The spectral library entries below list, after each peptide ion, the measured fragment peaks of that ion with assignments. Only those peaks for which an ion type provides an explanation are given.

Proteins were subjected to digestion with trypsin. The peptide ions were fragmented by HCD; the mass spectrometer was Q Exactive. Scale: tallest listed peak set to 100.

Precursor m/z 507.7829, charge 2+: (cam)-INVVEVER
Mz 72.081 Int 9 immonium V;
Mz 84.045 Int 3 immonium E-H2O;
Mz 86.097 Int 44 immonium L/I;
Mz 102.055 Int 1 immonium E;
Mz 143.118 Int 100 a1;
Mz 171.112 Int 5 b1;
Mz 175.119 Int 12 y1;
Mz 257.159 Int 2 a2;
Mz 285.155 Int 28 b2;
Mz 384.225 Int 10 b3;
Mz 403.231 Int 5 y3;
Mz 499.270 Int 3 parent-NH3²⁺;
Mz 514.259 Int 4 y4-H2O;
Mz 532.271 Int 21 y4;
Mz 631.341 Int 36 y5;
Mz 730.408 Int 35 y6;
Mz 827.425 Int 8 y7-NH3;
Mz 844.452 Int 28 y7
Chance of being right: 0.90

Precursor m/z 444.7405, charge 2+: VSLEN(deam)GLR
Mz 72.081 Int 100 immonium V;
Mz 84.045 Int 8 immonium E-H2O;
Mz 86.097 Int 99 immonium L/I;
Mz 102.055 Int 6 immonium E;
Mz 143.118 Int 4 GL-CO internal;
Mz 159.113 Int 18 a2;
Mz 169.097 Int 4 b2-H2O;
Mz 171.112 Int 4 GL internal;
Mz 173.128 Int 11 SL-CO internal;
Mz 175.119 Int 16 y1;
Mz 183.113 Int 4 SL-H2O internal;
Mz 187.108 Int 20 b2;
Mz 201.123 Int 16 SL internal;
Mz 215.138 Int 15 LE-CO internal;
Mz 243.133 Int 10 LE internal;
Mz 282.180 Int 5 b3-H2O;
Mz 288.203 Int 2 y2;
Mz 345.224 Int 15 y3;
Mz 460.251 Int 26 y4;
Mz 571.281 Int 2 y5-H2O;
Mz 589.294 Int 26 y5;
Mz 702.376 Int 20 y6;
Mz 789.408 Int 19 y7
Chance of being right: 0.99